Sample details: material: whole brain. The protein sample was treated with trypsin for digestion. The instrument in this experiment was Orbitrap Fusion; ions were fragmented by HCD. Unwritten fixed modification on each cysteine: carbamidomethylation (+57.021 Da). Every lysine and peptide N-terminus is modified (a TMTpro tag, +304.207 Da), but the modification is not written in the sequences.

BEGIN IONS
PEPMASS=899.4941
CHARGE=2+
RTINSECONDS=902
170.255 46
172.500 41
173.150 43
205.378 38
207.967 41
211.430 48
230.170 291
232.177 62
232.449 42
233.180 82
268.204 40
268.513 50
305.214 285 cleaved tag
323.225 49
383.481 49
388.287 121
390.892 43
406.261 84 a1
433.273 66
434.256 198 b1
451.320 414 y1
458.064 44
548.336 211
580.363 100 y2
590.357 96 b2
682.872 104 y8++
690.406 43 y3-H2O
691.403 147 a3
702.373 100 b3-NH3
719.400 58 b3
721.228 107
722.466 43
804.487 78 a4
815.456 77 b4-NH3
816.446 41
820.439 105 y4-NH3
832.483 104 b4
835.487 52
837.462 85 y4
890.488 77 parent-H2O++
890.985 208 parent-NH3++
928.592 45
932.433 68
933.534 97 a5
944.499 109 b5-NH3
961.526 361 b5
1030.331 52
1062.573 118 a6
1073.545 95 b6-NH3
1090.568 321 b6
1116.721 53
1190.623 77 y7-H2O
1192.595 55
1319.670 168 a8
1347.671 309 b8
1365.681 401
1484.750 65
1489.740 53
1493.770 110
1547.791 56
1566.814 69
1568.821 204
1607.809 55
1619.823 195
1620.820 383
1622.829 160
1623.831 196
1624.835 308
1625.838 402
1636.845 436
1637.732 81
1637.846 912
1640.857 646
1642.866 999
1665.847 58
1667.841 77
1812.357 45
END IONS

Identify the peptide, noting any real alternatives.
ERELEEQEK
Confidence: 0.99
Close rivals: n/a

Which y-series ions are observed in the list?
y1, y2, y4 and y8.

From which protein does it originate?
Ubiquitin carboxyl-terminal hydrolase 47 (Usp47, A0A8I6A571), residues 609 to 617 (not unique: other genes encoding it, 1).